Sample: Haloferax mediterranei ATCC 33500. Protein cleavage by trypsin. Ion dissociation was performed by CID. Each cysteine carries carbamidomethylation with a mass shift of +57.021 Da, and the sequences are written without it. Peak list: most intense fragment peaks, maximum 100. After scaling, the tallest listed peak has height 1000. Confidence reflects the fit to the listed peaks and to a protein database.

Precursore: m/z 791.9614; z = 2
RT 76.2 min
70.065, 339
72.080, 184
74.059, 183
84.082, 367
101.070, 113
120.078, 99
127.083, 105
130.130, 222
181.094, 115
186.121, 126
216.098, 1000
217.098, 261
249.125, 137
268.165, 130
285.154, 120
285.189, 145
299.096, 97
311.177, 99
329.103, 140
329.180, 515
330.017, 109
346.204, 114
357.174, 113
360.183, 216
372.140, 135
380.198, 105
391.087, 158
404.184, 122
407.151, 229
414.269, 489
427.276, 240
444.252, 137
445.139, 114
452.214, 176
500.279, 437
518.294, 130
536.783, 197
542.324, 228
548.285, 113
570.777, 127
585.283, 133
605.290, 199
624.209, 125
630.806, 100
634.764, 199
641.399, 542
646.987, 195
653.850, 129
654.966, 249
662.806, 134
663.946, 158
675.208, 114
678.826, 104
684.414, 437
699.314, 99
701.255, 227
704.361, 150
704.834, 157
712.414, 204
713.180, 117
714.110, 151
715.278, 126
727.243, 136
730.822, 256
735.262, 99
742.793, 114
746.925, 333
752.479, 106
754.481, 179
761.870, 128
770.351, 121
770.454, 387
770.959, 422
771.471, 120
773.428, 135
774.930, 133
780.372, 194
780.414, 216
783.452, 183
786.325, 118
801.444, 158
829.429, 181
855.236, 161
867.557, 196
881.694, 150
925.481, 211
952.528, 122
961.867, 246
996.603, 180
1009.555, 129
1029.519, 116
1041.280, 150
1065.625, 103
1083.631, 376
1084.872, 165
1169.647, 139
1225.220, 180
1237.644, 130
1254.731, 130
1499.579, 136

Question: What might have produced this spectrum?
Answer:
1. TNIK[Carbamyl]SEILVQGPLK (prob. 0.90)

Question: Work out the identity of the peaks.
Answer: 70.065 imm P, 72.080 imm V, 74.059 a1, 101.070 imm Q, 216.098 b2, 268.165 int GPL, 285.154 int VQG, 329.180 b3, 414.269 y4, 500.279 b4, 542.324 y5, 641.399 y6, 653.850 b12-NH3++, 684.414 y12++, 699.314 b6-NH3, 754.481 y7, 783.452 precursor-NH3++, 801.444 a7, 829.429 b7, 867.557 y8, 925.481 b8-NH3, 996.603 y9, 1065.625 y10-H2O, 1083.631 y10, 1169.647 b10, 1254.731 y11

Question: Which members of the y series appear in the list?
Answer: y4, y5, y6, y7, y8, y9, y10, y11 and y12.

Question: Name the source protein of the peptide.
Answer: Molybdate transport protein (HFX_1982, I3R615), residues 230 to 243; it is shared, with other genes numbering 1.

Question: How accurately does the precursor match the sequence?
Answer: Theoretical m/z = 791.9618, thus error = -0.5 ppm.